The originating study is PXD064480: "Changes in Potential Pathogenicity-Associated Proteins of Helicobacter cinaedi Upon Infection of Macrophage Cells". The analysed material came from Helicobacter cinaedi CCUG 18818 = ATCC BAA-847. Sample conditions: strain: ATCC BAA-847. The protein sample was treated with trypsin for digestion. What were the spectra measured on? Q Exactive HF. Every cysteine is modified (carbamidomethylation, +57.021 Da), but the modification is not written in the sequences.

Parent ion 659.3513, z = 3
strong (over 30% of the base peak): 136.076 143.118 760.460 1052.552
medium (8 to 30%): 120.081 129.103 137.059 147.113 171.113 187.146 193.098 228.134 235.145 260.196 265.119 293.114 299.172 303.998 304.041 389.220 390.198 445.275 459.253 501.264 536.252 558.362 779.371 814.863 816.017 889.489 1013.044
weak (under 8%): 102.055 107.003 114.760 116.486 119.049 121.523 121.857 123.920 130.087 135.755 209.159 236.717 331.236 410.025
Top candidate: GLGYYTGIVYETTLNALK, probability 99%
Mods: none; Calculated monoisotopic mass: 1975.0302 Da; Error: +0.9 ppm; Matched intensity: 66%; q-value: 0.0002; Taxon: Helicobacter cinaedi; Residues whose order the peaks leave open: G1-L2, Y4-V9
Fragment annotation:
102.055 → immonium E
129.103 → y1-18
130.087 → y1-17
136.076 → immonium Y
143.118 → a2
147.113 → y1
171.113 → b2
228.134 → b3
260.196 → y2
265.119 → int YT
293.114 → int YE
299.172 → int LNA
331.236 → y3
445.275 → y4
536.252 → b5-18
558.362 → y5
760.460 → y7
889.489 → y8
1052.552 → y9